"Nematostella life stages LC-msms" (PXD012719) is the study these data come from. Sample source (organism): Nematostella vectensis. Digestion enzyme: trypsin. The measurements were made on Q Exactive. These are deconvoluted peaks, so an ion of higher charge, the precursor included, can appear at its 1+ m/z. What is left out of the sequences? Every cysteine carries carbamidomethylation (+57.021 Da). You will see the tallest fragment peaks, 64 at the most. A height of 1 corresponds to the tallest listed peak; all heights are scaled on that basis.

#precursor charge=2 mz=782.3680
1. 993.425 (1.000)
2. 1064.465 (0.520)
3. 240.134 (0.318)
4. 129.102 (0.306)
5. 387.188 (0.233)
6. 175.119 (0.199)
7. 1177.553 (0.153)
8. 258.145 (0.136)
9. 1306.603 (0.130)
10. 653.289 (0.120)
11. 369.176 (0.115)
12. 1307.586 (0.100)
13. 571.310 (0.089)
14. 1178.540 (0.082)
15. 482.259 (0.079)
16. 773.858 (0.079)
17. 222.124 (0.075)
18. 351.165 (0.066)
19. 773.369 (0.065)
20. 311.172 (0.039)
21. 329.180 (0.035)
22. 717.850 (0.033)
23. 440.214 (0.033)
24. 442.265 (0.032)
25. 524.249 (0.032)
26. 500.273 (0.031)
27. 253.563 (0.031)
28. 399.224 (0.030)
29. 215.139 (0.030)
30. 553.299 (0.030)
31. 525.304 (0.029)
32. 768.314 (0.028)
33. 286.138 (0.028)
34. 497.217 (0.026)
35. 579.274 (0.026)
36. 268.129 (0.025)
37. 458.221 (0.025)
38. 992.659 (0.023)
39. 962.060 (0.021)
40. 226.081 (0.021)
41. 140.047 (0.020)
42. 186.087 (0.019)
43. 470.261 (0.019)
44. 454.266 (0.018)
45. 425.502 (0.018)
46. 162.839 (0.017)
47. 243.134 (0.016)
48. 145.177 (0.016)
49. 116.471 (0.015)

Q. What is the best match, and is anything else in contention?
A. EKEIAPQDESFDR, confident, 99%

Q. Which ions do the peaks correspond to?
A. 993.425 y8; 1064.465 y9; 240.134 b2-H2O; 387.188 b3; 175.119 y1; 1177.553 y10; 258.145 b2; 1306.603 y11; 653.289 y5; 369.176 b3-H2O; 571.310 b5; 482.259 b4-H2O; 773.858 prec-NH3 2+; 773.369 prec-H2O 2+; 717.850 y12 2+; 442.265 internal KEIA; 524.249 y4; 500.273 b4; 215.139 internal EI-CO; 553.299 b5-H2O; 768.314 y6; 497.217 y8 2+; 243.134 internal EI

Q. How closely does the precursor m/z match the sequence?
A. The mass error is +0.1 ppm, as the calculated m/z is 782.3679.

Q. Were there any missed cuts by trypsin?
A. missed=1; after K2.

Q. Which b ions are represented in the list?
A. b2, b3, b4 and b5.